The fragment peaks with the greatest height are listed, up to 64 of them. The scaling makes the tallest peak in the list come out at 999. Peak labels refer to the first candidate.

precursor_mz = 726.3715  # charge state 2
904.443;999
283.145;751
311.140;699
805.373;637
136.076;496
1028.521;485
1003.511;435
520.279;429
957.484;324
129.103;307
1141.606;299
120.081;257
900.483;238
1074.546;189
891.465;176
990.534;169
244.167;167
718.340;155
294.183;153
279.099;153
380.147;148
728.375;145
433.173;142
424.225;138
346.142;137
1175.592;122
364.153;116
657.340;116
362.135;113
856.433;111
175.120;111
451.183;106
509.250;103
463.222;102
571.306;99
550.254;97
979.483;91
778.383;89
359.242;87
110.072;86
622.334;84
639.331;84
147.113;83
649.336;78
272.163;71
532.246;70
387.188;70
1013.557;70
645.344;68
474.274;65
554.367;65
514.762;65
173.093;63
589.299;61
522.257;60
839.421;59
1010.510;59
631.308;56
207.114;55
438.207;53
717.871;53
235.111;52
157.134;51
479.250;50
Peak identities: {"y1": 147.113, "y2": 294.183, "y4": 520.279, "y5": 657.340, "y6": 728.375, "y7": 856.433, "y8": 957.484, "y8++": 479.250, "y9": 1028.521, "y9++": 514.762, "y10": 1141.606, "y10++": 571.306, "b2": 311.140, "b3": 424.225, "y1-H2O": 129.103, "y5-H2O": 639.331, "y9-H2O": 1010.510, "b7-NH3": 778.383, "a2": 283.145, "int AT": 173.093, "Imm-H": 110.072, "Imm-F": 120.081, "Imm-Y": 136.076}
Best hit: YFIATQAHPEFK
P(correct): 0.99
Modifications: none
Formula: C70H98N16O18
Mass error: +2.7 ppm
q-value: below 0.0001
Protein: CTP synthase (pyrG, Q6LYU4)
Protein positions: 502-513
Observed mass: 1450.728 Da
Order taken from the database: Y1-F2, P9-E10

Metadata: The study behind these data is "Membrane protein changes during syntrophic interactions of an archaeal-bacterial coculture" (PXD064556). The study covers Nitratidesulfovibrio vulgaris str. Hildenborough and Methanococcus maripaludis S2. Experimental condition: material: whole cells; medium: CCMA medium, anaerobic, 37 °C; time: stationary phase. Protein digestion was performed with trypsin. Recorded with HCD fragmentation (instrument: Orbitrap Exploris 480).